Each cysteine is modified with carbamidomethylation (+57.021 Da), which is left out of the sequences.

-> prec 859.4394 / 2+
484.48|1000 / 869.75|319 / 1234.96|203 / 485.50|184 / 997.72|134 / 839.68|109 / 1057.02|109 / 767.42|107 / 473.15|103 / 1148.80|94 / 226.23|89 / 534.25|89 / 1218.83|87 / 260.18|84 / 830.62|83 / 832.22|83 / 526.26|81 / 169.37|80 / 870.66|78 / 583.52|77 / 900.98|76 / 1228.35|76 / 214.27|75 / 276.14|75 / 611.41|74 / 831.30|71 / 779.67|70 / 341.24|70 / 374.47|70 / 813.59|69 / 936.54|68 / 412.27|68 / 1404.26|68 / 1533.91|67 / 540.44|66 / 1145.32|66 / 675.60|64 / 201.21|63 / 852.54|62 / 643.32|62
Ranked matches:
- ALM(+15.99)GSNMQSQAVPLVR - weak
- ALMGSNM(+15.99)QSQAVPLVR - weak
Same sequence; the site is what is uncertain.
Protein's organism: Deinococcus radiodurans | Measured neutral mass: 1716.864 Da
Fragment assignments (first sequence):
- 484.48: y4+
- 583.52: y5+
- 869.75: y8+
- 997.72: y9+
- 1533.91: y14+
- 767.42: y14++
- 936.54: b9+
- 852.54: y8-NH3+
- 485.50: y4+ isotope
- 870.66: y8+ isotope

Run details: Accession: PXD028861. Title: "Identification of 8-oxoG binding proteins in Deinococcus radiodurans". The sample comes from Deinococcus radiodurans R1 = ATCC 13939 = DSM 20539. Lysates were pulled down with biotinylated 8-oxoG or unmodified 24-mer RNA on streptavidin beads and eluted with high salt. The eluate was run briefly into SDS-PAGE and digested with trypsin in-gel. LC-MS/MS on Orbitrap, with Sequest HT spectral counting. Sample details: strain: R1 (ATCC 13939); material: whole-cell lysate; genotype: wild type; treatment: 8-oxoG-modified RNA bait; medium: TGY; time: harvested at OD600 0.8; extract: RNA affinity pull-down eluate. Digest: trypsin. Fragmentation method: HCD. Fragment tolerance: 0.5 m/z.